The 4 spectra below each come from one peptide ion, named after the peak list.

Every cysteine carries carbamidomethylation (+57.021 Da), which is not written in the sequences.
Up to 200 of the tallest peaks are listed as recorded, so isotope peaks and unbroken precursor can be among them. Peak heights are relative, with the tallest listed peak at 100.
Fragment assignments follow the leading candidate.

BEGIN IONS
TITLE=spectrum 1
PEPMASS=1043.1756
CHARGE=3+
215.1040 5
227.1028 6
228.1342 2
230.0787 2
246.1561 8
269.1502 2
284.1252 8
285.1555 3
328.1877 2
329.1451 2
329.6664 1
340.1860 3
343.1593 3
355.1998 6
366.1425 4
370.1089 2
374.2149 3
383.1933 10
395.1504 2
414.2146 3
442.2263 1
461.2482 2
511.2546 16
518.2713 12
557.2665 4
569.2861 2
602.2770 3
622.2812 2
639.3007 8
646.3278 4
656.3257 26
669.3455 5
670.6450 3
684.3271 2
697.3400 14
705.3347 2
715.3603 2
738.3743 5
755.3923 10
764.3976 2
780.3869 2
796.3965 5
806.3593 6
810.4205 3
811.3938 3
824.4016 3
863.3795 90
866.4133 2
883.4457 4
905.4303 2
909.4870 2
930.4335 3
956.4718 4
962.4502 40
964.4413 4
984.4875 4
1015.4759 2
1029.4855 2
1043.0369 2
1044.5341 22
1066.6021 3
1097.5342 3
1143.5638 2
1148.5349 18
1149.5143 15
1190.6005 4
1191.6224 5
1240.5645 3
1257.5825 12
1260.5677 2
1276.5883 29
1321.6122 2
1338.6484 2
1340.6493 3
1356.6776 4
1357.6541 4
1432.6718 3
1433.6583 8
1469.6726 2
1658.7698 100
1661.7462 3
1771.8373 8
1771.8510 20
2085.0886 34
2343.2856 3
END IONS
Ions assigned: 246.1561 (y(2) +AR), 374.2149 (y(3) +Q), 461.2482 (y(4) +S), 518.2713 (y(5) +G), 646.3278 (y(6) +Q), 806.3593 (y(7) +C), 863.3795 (y(8) +G), 962.4502 (y(9) +V), 1148.5349 (y(10) +W), 1276.5883 (y(11) +Q), 1432.6718 (y(13) +GV), 1658.7698 (y(15) +PE), 1771.8510 (y(16) +L), 215.1040 (b(2) +DV), 328.1877 (b(3) +L), 557.2665 (b(5) +DN), 656.3257 (b(6) +V), 755.3923 (b(7) +V), 883.4457 (b(8) +Q), 984.4875 (b(9) +T), 1257.5825 (b(12) +SDA), 1356.6776 (b(13) +V), 1357.6541 (y(12)-18), 639.3007 (b(6)-17), 738.3743 (b(7)-17), 866.4133 (b(8)-17), 1240.5645 (b(12)-17), 1338.6484 (b(13)-18), 227.1028 (internal PE), 228.1342 (internal VQ), 230.0787 (internal DN), 284.1252 (internal PEG), 285.1555 (internal GVQ), 329.1451 (internal DNV), 340.1860 (internal LPE), 343.1593 (internal LDN), 383.1933 (internal PEGV), 414.2146 (internal VQW), 511.2546 (internal PEGVQ)
Best candidate: DVLDNVVQTSDAVLPEGVQWVGCQGSQAR (99%)
Modified residues: only the fixed ones; Calculated mass: 3126.5040 Da; Error: +0.3 ppm; Cleavages seen: 21 of 28; Species: Danio rerio; Precursor neutral mass: 3126.505 Da; Order not shown by the fragments: D1-V2, D4-N5, S10-A12, P15-E16, G17-V18, A28-R29

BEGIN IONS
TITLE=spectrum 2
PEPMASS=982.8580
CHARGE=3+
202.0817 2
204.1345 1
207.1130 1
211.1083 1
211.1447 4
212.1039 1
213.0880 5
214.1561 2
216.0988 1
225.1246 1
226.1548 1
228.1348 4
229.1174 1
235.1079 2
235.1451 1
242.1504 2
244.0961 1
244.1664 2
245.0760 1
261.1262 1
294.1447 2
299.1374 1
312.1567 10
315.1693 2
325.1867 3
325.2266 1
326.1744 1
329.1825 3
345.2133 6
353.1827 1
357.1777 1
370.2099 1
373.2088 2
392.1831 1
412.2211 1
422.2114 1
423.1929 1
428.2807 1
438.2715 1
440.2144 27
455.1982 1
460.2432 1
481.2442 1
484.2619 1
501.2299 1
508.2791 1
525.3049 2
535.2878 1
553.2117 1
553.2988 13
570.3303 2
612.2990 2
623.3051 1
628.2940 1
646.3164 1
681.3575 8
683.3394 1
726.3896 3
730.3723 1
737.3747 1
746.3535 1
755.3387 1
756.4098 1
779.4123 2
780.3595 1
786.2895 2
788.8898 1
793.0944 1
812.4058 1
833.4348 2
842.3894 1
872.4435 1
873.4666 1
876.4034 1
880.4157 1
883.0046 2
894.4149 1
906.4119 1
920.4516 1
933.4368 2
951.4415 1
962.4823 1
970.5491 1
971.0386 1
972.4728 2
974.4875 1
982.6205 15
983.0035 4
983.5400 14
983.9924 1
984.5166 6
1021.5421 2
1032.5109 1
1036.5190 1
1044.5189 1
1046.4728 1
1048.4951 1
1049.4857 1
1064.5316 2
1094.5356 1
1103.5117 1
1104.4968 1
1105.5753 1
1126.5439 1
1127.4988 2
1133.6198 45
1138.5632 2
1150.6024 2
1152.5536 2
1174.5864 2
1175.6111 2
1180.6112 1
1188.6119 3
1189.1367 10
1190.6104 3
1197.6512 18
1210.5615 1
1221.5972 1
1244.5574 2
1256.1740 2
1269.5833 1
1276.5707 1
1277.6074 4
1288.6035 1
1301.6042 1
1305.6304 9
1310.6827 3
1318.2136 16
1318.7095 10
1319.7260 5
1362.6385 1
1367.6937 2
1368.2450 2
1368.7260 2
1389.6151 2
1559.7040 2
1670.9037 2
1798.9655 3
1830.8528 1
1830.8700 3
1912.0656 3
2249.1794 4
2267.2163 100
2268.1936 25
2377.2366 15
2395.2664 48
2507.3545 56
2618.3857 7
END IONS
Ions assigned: 1174.5864 (y(10)), 779.4123 (y(13)(2+) +NLR), 1670.9037 (y(14) +L), 1798.9655 (y(15) +Q), 1912.0656 (y(16) +I), 1133.6198 (y(19)(2+) +PQE), 1197.6512 (y(20)(2+) +Q), 2507.3545 (y(21) +I), 1318.2136 (y(22)(2+) +Q), 213.0880 (b(2) +DP), 312.1567 (b(3) +V), 440.2144 (b(4) +Q), 553.2988 (b(5) +I), 681.3575 (b(6) +Q), 2249.1794 (y(19)-17), 2377.2366 (y(20)-17), 1189.1367 (y(20)-17(2+)), 2618.3857 (y(22)-17), 294.1447 (b(3)-18), 422.2114 (b(4)-18), 423.1929 (b(4)-17), 535.2878 (b(5)-18), 412.2211 (a(4)), 525.3049 (a(5)), 214.1561 (internal QI-28), 228.1348 (internal VQ), 242.1504 (internal QI), 325.1867 (internal PVQ), 370.2099 (internal QIQ), 438.2715 (internal PVQI), 1318.7095 (y(22)(2+) iso1)
Best candidate: DPVQIQPQEIQLNLRPGMPQTFQLR (90%)
Modified residues: none; Calculated mass: 2945.5545 Da; Error: -0.8 ppm; Cleavages seen: 10 of 24; Species: Danio rerio; Precursor neutral mass: 2945.552 Da; Order not shown by the fragments: D1-P2, P7-E9, N13-R15, P16-R25

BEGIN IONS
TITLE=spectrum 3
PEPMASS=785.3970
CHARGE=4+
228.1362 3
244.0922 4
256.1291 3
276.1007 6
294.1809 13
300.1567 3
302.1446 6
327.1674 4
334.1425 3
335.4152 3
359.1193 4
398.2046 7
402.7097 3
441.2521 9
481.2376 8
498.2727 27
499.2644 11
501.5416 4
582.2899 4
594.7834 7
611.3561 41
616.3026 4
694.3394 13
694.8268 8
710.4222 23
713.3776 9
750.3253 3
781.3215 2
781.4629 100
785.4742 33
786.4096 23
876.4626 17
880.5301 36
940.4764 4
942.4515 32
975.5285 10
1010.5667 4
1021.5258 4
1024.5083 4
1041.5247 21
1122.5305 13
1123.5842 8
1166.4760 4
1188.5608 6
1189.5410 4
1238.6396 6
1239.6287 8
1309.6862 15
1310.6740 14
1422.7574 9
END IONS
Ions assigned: 294.1809 (y(2) +FK), 441.2521 (y(3) +F), 498.2727 (y(4) +G), 611.3561 (y(5) +I), 710.4222 (y(6) +V), 781.4629 (y(7) +A), 880.5301 (y(8) +V), 1238.6396 (y(11) +DNE), 1309.6862 (y(12) +A), 1422.7574 (y(13) +I), 876.4626 (y(16)(2+) +ESI), 256.1291 (b(3) +TGP), 327.1674 (b(4) +A), 398.2046 (b(5) +A), 713.3776 (b(8) +TTL), 942.4515 (b(10) +ND), 1041.5247 (b(11) +V), 1188.5608 (b(12) +M[Oxidation]), 481.2376 (b(6)-18), 582.2899 (b(7)-18), 1024.5083 (b(11)-17), 228.1362 (a(3)), 244.0922 (internal NE), 276.1007 (internal M[Oxidation]Q), 300.1567 (internal IAD), 359.1193 (internal DNE)
Best candidate: TGPAATTLNDVM[Oxidation]QAESIIADNEVAVIGFFK (99%)
Modified residues: oxidation on M12; Calculated mass: 3137.5591 Da; Error: -0.1 ppm; Cleavages seen: 18 of 29; Species: Danio rerio; Precursor neutral mass: 3137.559 Da; Order not shown by the fragments: T1-P3, T6-L8, N9-D10, Q13-A14, E15-I17, D20-E22, F29-K30

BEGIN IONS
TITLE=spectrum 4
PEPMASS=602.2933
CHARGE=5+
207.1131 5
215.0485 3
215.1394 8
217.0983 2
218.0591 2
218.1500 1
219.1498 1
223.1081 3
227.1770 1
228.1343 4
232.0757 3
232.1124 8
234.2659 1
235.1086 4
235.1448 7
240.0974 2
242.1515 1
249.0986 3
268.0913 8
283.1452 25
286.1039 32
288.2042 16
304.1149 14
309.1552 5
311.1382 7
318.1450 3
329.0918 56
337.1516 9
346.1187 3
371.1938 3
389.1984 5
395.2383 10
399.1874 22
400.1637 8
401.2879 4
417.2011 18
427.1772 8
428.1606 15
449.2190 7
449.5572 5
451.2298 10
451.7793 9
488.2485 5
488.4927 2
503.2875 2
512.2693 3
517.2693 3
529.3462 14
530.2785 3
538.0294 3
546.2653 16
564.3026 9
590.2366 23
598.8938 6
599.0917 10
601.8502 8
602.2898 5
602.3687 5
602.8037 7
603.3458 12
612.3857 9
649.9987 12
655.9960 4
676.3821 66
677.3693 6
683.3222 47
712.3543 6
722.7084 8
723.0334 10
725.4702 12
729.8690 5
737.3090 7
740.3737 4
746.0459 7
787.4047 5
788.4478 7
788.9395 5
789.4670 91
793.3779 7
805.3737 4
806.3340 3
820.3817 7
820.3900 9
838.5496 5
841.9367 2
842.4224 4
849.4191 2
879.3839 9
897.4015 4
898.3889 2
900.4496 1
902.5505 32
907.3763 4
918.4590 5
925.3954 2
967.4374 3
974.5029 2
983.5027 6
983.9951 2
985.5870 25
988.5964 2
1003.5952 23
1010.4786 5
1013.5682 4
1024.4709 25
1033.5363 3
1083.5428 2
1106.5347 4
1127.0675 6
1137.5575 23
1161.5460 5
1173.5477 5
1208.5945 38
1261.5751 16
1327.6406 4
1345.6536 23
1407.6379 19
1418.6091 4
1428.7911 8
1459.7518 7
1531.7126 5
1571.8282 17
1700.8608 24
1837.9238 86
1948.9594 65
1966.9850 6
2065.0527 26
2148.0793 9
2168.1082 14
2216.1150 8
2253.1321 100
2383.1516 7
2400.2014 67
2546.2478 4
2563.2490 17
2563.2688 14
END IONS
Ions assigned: 546.2653 (y(4)), 683.3222 (y(5) +H), 820.3817 (y(6) +H), 1024.4709 (y(8) +GF), 1137.5575 (y(9) +L), 1208.5945 (y(10) +A), 1345.6536 (y(11) +H), 449.2190 (y(11)(3+)), 729.8690 (y(12)(2+) +L), 1571.8282 (y(13) +L), 1700.8608 (y(14) +E), 1837.9238 (y(15) +H), 983.5027 (y(16)(2+) +Q), 655.9960 (y(16)(3+)), 2065.0527 (y(17) +V), 1083.5428 (y(18)(2+) +T), 722.7084 (y(18)(3+)), 2253.1321 (y(19) +S), 1127.0675 (y(19)(2+)), 2400.2014 (y(20) +F), 2563.2688 (y(21) +Y), 346.1187 (b(3) +QGC), 1327.6406 (y(11)-18), 841.9367 (y(14)-18(2+)), 842.4224 (y(14)-17(2+)), 1948.9594 (y(16)-17), 2148.0793 (y(18)-18), 2383.1516 (y(20)-17), 2546.2478 (y(21)-17), 329.0918 (b(3)-17), 427.1772 (b(4)-18), 428.1606 (b(4)-17), 590.2366 (b(5)-18), 737.3090 (b(6)-18), 925.3954 (b(8)-18), 1418.6091 (b(12)-18), 1531.7126 (b(13)-18), 598.8938 (prec-17(5+)), 207.1131 (internal FS-28), 217.0983 (internal FS-18), 218.0591 (internal GC), 227.1770 (internal LL), 228.1343 (internal VQ), 235.1086 (internal FS), 242.1515 (internal ALG), 283.1452 (internal YF-28), 311.1382 (internal YF), 449.5572 (y(11)(3+) iso1), 599.0917 (prec-17(5+) iso1)
Best candidate: QGCVYFSTVQHELLHALGFHHEQNR (99%)
Modified residues: only the fixed ones; Calculated mass: 3006.4307 Da; Error: -0.2 ppm; Cleavages seen: 18 of 24; Species: Danio rerio; Precursor neutral mass: 3006.430 Da; Order not shown by the fragments: Q1-C3, G18-F19, E22-R25

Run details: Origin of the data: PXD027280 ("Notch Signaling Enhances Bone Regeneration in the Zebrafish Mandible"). In terms of species, the sample is from Danio rerio. Cleaved with trypsin. These spectra were measured on Q Exactive HF. Multiply charged fragments may be listed at their singly charged m/z, since the data were charge-deconvoluted.